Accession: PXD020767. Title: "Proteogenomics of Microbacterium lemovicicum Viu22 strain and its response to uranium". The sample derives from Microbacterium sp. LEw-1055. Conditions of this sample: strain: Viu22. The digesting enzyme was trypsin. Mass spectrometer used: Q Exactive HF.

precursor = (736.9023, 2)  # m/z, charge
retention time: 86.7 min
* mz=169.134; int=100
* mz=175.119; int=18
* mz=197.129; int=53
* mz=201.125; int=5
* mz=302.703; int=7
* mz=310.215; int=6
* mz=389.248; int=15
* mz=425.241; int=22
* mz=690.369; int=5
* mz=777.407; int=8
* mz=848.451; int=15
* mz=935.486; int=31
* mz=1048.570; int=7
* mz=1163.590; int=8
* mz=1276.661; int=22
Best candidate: PVLDLSASSVDLTR (confidence 0.99)
Mods: none
Elemental formula: C63H109N17O23
Theoretical neutral mass: 1471.7882 Da
Intensity explained: 98%
Bonds covered: 9 of 13
Residues the ladder does not order: P1-V2, S9-D11, L12-T13
Explained peaks:
mz,ion
175.119,y1
389.248,y3
690.369,y6
777.407,y7
848.451,y8
935.486,y9
1048.570,y10
1163.590,y11
1276.661,y12
197.129,b2
310.215,b3
425.241,b4
169.134,a2
201.125,internal-LS